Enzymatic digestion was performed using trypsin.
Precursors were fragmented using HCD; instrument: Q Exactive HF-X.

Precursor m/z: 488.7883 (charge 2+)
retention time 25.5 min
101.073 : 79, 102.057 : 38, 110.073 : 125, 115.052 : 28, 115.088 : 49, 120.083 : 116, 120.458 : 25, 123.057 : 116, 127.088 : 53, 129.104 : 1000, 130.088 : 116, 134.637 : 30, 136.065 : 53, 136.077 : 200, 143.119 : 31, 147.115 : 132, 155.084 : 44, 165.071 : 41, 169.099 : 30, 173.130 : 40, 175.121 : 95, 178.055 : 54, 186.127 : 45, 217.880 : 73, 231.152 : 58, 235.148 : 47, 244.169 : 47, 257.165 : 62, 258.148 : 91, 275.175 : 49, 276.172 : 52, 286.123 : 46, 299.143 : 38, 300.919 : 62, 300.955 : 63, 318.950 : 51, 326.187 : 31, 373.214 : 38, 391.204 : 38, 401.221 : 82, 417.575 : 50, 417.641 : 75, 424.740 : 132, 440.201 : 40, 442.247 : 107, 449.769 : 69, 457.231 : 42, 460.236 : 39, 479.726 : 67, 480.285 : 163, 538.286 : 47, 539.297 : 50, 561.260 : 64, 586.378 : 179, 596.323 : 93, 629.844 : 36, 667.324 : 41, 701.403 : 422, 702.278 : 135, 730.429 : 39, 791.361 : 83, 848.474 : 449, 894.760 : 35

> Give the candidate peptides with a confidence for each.
KFDVSRPK
Certainty: 0.98

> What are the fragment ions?
147.115 y1+ | 244.169 y2+ | 586.378 y5+ | 701.403 y6+ | 848.474 y7+ | 424.740 y7++ | 276.172 b2+ | 391.204 b3+ | 129.104 y1-H2O+ | 130.088 y1-NH3+ | 235.148 y4-H2O++ | 120.083 imm(F)

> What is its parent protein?
Insulinase family protein (KII88_03210, A0AB35FYA7, Leuconostoc gelidum), residues 248 to 255; the same sequence is also encoded elsewhere (other genes: 2).